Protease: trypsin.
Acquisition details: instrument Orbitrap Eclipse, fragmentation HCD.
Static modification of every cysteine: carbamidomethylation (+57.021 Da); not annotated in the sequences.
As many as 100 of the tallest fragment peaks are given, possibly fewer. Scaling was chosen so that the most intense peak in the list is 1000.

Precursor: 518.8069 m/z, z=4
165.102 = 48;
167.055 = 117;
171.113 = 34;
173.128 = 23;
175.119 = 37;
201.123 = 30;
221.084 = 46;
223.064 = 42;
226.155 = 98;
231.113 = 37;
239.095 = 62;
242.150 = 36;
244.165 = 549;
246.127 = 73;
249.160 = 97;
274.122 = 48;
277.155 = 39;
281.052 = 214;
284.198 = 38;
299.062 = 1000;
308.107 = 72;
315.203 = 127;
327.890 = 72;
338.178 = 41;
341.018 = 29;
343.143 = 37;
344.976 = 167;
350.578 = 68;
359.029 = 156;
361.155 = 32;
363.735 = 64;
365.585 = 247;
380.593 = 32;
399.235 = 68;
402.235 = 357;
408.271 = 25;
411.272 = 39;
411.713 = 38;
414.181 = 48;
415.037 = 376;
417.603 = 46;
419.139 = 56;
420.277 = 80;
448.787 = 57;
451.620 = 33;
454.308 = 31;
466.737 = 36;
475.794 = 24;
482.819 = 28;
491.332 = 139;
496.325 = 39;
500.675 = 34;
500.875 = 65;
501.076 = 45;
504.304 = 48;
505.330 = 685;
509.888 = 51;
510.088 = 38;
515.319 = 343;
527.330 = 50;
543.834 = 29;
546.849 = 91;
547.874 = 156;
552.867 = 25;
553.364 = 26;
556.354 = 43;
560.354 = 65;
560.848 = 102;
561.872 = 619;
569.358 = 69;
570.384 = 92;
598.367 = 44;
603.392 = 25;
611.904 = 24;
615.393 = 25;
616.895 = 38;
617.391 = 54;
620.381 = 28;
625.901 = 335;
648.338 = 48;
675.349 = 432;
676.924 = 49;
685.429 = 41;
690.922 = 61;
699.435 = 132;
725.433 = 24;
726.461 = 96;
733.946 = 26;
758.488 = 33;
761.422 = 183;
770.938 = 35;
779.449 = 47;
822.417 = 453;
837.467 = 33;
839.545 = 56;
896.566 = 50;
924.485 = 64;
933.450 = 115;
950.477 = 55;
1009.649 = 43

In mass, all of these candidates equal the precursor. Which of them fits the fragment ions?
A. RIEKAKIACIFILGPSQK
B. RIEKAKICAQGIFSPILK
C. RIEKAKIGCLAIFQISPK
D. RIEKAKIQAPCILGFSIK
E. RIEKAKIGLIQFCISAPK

Choice E (RIEKAKIGLIQFCISAPK). How many b and y ions match? 7 for A, 7 for B, 10 for C, 7 for D and 25 for E.

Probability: 0.99
Peak labels: internal-IG = 171.113 | internal-IS-CO = 173.128 | internal-IS = 201.123 | y2-H2O = 226.155 | internal-IQ = 242.150 | y2 = 244.165 | internal-CI-CO = 246.127 | y5-H2O²⁺ = 249.160 | internal-CI = 274.122 | internal-IGL = 284.198 | internal-FC = 308.107 | y3 = 315.203 | y6²⁺ = 338.178 | internal-CIS-H2O = 343.143 | internal-CIS = 361.155 | b6²⁺ = 363.735 | b3 = 399.235 | y4 = 402.235 | b7-H2O²⁺ = 411.272 | y7²⁺ = 411.713 | b11³⁺ = 417.603 | b7²⁺ = 420.277 | b8²⁺ = 448.787 | y8-H2O²⁺ = 466.737 | b9-H2O²⁺ = 496.325 | b9²⁺ = 505.330 | y5 = 515.319 | b4 = 527.330 | b10-H2O²⁺ = 552.867 | b10-NH3²⁺ = 553.364 | b10²⁺ = 561.872 | b5 = 598.367 | b11-H2O²⁺ = 616.895 | b11-NH3²⁺ = 617.391 | b11²⁺ = 625.901 | y6 = 675.349 | b12-NH3²⁺ = 690.922 | b12²⁺ = 699.435 | b6 = 726.461 | b13-NH3²⁺ = 770.938 | b13²⁺ = 779.449 | y7 = 822.417 | b7 = 839.545 | b8 = 896.566 | y8-NH3 = 933.450 | y8 = 950.477 | b9 = 1009.649